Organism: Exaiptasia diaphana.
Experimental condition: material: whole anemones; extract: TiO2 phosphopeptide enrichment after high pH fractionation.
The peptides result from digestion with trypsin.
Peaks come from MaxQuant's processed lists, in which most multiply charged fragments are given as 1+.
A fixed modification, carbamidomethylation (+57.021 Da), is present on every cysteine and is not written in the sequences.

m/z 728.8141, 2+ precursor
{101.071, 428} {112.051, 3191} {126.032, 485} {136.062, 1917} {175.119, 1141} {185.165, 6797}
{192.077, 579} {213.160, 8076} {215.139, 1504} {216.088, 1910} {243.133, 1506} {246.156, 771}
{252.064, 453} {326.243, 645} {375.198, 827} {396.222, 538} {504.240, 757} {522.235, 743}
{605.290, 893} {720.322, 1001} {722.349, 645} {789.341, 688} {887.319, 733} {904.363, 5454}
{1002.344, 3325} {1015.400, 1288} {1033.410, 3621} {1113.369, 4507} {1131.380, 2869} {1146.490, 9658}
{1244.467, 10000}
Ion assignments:
175.119  y1
185.165  a2
213.160  b2
215.139  IE-CO internal
243.133  IE internal
246.156  y2
326.243  b3
375.198  y3
504.240  y4
605.290  y5
720.322  y6
789.341  y7-H3PO4
887.319  y7
904.363  y8-H3PO4
1002.344  y8
1033.410  y9-H3PO4
1113.369  y9-H2O
1131.380  y9
1146.490  y10-H3PO4
1244.467  y10
Top hit: IVIEDS(ph)DTEEAR [0.99]
Share of listed intensity explained: 84%; Measured neutral mass: 1455.614 Da